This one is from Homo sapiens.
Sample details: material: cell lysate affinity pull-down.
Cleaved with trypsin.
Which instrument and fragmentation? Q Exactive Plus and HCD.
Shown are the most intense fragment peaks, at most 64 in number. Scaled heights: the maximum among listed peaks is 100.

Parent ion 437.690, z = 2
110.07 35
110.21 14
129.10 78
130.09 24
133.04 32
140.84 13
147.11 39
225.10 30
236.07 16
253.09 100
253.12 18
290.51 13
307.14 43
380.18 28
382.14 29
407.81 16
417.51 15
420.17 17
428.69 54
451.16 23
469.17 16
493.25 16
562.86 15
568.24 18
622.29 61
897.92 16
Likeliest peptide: DHESVC[Carbamidomethyl]K
Confidence in the match: 99%
Formula: C34H55N11O14S; Bonds covered: 6 of 6; Neutral mass: 873.365 Da; Order taken from the database: none
Peak labels: 147.11 = y1, 307.14 = y2, 493.25 = y4, 622.29 = y5, 380.18 = y6^2, 253.09 = b2, 382.14 = b3, 469.17 = b4, 568.24 = b5, 129.10 = y1-H2O, 130.09 = y1-NH3, 451.16 = b4-H2O, 225.10 = a2, 428.69 = precursor-H2O^2, 110.07 = immonium H, 133.04 = immonium C(cam)